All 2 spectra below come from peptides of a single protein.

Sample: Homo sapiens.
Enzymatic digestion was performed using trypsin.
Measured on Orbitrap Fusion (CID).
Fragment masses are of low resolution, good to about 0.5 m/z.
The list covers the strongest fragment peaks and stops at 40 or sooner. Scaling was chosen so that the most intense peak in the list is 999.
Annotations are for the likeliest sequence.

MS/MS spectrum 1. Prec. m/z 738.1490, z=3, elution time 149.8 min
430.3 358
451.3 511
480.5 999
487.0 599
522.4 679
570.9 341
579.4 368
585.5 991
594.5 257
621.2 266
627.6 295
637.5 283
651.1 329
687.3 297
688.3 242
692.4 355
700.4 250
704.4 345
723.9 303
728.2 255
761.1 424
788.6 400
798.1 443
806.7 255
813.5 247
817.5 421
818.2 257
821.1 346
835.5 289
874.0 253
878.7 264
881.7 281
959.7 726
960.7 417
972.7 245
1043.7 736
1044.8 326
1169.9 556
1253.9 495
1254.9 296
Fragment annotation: 451.3 y1; 579.4 y2; 692.4 y3; 959.7 y6; 480.5 y6(2+); 1169.9 y8; 585.5 y8(2+); 621.2 y9(2+); 798.1 y12(2+); 972.7 b6; 1043.7 b7; 522.4 b7(2+); 570.9 b8(2+); 1253.9 b9; 627.6 b9(2+); 704.4 b11(2+); 761.1 b12(2+); 817.5 b13(2+); 881.7 b14(2+); 960.7 y6 isotope; 1044.8 b7 isotope; 1254.9 b9 isotope
Interpretation: [TMTpro]-LLSQLLAPLPGLLQK[TMTpro] - 99%

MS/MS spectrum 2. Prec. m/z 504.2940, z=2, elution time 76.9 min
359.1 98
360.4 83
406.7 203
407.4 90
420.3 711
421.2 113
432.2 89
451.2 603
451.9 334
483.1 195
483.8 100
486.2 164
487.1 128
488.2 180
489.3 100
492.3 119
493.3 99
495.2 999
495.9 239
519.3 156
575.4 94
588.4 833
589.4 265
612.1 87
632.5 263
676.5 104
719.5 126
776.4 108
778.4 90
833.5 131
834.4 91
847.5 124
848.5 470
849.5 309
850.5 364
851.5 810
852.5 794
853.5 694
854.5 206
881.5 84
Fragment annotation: 489.3 y5; 588.4 y6; 420.3 b1; 519.3 b2; 632.5 b3; 719.5 b4; 776.4 b5; 833.5 b6; 495.2 precursor-H2O(2+); 421.2 b1 isotope; 589.4 y6 isotope; 834.4 b6 isotope
Interpretation: [TMTpro]-DVLSGGR - 99%

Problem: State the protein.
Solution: Protein phosphatase 1 regulatory subunit 15B (PPP1R15B, Q5SWA1).

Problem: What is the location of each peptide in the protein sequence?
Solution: LLSQLLAPLPGLLQK (66-80), DVLSGGR (626-632).

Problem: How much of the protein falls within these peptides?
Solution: 3% coverage, from 22 of 713 residues.